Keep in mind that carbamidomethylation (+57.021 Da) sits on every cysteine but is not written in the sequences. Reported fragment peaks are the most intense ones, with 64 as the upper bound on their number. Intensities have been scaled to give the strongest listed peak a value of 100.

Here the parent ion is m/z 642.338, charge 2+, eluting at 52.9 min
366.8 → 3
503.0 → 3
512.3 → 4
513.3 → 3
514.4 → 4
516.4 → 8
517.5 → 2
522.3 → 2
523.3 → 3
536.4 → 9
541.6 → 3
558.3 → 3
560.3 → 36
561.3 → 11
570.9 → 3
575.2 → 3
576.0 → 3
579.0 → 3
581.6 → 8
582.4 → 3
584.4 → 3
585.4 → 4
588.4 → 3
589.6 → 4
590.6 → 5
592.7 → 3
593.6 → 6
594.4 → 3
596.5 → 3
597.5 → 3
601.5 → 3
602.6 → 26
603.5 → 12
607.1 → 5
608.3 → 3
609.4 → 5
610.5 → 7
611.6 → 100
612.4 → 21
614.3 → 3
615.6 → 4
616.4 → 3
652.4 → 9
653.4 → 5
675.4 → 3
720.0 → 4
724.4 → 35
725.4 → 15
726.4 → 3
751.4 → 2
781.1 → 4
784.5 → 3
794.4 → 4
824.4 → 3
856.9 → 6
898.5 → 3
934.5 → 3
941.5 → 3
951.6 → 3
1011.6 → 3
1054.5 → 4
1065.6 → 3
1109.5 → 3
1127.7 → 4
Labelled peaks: nothing assigned
Suggested sequence: none found

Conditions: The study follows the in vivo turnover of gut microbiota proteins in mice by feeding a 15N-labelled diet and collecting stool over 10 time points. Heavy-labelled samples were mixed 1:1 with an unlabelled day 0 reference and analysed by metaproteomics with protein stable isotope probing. Experimental condition: organism: Mus musculus gut microbiota; material: stool; treatment: 15N-labelled diet; mixture: labelled sample plus unlabelled day 0 reference. Digest: trypsin. Instrument: LTQ Orbitrap Elite; fragmentation: CID. Fragment masses are of low resolution, good to about 0.5 m/z.